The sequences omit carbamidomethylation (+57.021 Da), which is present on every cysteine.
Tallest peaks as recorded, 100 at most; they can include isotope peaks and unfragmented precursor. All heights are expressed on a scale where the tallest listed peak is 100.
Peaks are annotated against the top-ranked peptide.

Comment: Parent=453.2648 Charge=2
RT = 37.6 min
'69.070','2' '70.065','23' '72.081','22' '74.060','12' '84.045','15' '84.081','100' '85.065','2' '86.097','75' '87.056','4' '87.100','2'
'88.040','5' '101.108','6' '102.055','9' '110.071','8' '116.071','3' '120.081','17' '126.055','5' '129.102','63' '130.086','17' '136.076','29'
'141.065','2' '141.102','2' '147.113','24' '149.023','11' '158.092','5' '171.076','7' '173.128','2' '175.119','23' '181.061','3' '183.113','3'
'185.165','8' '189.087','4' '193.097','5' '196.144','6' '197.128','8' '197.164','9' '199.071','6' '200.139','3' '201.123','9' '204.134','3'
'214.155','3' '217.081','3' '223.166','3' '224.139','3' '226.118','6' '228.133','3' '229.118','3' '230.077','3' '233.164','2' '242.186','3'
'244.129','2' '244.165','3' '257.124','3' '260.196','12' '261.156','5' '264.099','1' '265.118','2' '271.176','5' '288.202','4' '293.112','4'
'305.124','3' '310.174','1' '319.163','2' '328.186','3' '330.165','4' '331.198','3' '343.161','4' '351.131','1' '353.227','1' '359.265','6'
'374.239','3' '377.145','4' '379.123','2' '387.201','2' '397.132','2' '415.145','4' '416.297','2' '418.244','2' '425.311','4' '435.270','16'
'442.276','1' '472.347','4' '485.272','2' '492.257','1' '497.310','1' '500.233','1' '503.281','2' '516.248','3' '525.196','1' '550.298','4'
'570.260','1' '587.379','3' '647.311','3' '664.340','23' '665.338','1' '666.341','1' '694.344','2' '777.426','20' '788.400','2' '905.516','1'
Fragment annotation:
  175.119 y(1) +R
  288.202 y(2) +I
  435.270 y(3) +F
  550.298 y(4) +D
  664.340 y(5) +N
  777.426 y(6) +L
  242.186 b(2) +KL
  158.092 y(1)-17
  271.176 y(2)-17
  418.244 y(3)-17
  647.311 y(5)-17
  101.108 a(1)
  905.516 parent
  343.161 int. LND
  377.145 int. NDF
  84.081 K-17 immonium
  86.097 L/I immonium
  87.056 N immonium
  88.040 D immonium
  120.081 F immonium
  87.100 L/I immonium 13C
  665.338 y(5) 13C
  666.341 y(5) 13C2
Best match: KLNDFIR (99%)
Elemental formula: C41H68N12O11
Error: +2.2 ppm
Matched intensity: 42%
Backbone bonds with an ion: 6 of 6
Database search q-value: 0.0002
Protein: Eh domain containing/past-1-related (A0A3Q0KGY0)
Position in protein: 291-297
Protein's organism: Schistosoma mansoni
Measured neutral mass: 904.515 Da
Order not shown by the fragments: none

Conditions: Sample from Schistosoma mansoni. Recorded for this sample: material: male posterior third (back end); time: adult, 45 days after mouse infection; sex: male. Enzyme: trypsin.